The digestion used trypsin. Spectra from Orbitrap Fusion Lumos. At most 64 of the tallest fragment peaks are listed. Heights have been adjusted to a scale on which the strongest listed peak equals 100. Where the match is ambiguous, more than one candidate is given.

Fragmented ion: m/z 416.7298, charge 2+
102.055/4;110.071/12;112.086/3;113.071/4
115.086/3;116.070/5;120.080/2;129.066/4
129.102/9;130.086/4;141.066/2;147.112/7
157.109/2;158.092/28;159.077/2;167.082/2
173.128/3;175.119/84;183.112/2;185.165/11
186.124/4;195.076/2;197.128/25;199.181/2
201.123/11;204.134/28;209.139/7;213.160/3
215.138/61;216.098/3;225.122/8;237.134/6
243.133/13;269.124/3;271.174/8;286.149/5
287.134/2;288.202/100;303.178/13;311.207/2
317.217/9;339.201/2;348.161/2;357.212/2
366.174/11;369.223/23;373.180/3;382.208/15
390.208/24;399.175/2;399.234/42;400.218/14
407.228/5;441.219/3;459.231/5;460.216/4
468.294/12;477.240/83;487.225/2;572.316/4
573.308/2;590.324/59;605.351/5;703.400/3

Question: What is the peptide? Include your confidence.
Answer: ELLSSQR, 0.99

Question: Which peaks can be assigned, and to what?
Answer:
102.06,a1
112.09,imm(R-NH3)
157.11,y1-H2O
158.09,y1-NH3
173.13,internal LS-CO
175.12,y1
183.11,internal LS-H2O
201.12,internal LS
215.14,a2
216.10,internal SQ
225.12,b2-H2O
243.13,b2
286.15,y2-NH3
303.18,y2
373.18,y3-NH3
390.21,y3
459.23,y4-H2O
460.22,y4-NH3
477.24,y4
572.32,y5-H2O
590.32,y5

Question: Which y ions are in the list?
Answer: y1, y2, y3, y4 and y5.

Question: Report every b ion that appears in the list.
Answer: b2.